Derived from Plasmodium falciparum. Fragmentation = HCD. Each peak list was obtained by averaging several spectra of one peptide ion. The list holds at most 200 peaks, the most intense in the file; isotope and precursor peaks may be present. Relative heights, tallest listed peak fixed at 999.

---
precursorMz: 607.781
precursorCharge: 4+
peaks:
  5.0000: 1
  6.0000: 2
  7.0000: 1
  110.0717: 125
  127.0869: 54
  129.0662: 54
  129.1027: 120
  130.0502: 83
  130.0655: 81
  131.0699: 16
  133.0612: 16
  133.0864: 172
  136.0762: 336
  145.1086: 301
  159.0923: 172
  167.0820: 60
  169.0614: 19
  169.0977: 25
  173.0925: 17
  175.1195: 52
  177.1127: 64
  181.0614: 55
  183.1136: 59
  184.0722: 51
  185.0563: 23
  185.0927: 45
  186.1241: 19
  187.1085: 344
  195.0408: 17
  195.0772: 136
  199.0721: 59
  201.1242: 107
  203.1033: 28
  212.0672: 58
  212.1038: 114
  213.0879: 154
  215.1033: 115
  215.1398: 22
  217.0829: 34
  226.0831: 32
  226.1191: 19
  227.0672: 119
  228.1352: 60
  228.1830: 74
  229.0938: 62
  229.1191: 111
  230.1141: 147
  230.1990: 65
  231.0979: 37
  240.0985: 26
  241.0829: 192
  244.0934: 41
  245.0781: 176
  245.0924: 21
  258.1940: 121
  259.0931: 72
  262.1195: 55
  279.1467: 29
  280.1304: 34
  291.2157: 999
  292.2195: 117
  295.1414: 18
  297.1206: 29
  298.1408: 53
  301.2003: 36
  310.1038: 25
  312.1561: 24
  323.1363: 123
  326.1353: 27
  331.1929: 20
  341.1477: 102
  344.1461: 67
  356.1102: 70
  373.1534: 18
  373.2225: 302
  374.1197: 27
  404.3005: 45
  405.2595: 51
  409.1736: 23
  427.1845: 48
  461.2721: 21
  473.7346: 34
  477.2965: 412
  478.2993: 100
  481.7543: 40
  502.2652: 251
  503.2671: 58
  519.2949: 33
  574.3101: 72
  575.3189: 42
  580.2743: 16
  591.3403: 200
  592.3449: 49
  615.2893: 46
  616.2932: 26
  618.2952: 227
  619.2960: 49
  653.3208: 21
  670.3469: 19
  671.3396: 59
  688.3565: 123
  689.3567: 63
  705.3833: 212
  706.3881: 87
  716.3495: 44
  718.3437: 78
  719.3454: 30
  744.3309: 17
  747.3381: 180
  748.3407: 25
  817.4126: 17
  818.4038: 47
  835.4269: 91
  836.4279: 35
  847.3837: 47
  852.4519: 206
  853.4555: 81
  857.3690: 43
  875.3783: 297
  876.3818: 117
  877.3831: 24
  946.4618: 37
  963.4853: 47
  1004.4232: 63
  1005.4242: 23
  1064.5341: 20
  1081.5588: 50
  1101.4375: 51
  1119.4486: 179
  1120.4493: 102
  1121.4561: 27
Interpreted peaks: 145.1086 intact tag; 159.0923 imm. W; 187.1085 internal DV-CO; 201.1242 internal VE-CO; 203.1033 internal ET-CO; 212.1038 internal TQ-H2O; 213.0879 internal ET-H2O; 215.1033 internal DV; 217.0829 internal DE-CO; 227.0672 internal DE-H2O; 229.0938 internal NN; 229.1191 internal VE; 230.1141 internal TQ; 230.1990 a1; 231.0979 internal ET; 241.0829 internal EE-H2O; 245.0781 internal DE; 258.1940 b1; 259.0931 internal EE; 262.1195 internal FN; 291.2157 y1; 292.2195 y1 isotope; 326.1353 internal EDV-H2O; 344.1461 internal EDV; 356.1102 internal EDE-H2O; 373.2225 b2; 374.1197 internal EDE; 477.2965 y2; 478.2993 y2 isotope; 502.2652 b3; 503.2671 b3 isotope; 574.3101 y3-NH3; 575.3189 y3-NH3 isotope; 591.3403 y3; 592.3449 y3 isotope; 688.3565 y4-NH3; 689.3567 y4-NH3 isotope; 705.3833 y4; 706.3881 y4 isotope; 835.4269 y5-NH3; 836.4279 y5-NH3 isotope; 847.3837 a6; 852.4519 y5; 853.4555 y5 isotope; 857.3690 b6-H2O; 875.3783 b6; 876.3818 b6 isotope; 877.3831 b6 2nd isotope; 963.4853 y6-NH3; 1004.4232 b7; 1005.4242 b7 isotope; 1064.5341 y7-NH3; 1081.5588 y7; 1101.4375 b8-H2O; 1119.4486 b8; 1120.4493 b8 isotope; 1121.4561 b8 2nd isotope
Peptide: [iTRAQ4plex]-IDEDEEEDVETQFNNWK[iTRAQ4plex]
Confidence: 99%
Modifications: an iTRAQ 4-plex tag on the N-terminus and an iTRAQ 4-plex tag on K17
Elemental formula: C99[13C]6H154N24[15N]2O40
Matched intensity: 65%
Order not shown by the fragments: D4-E6, V9-E10, T11-Q12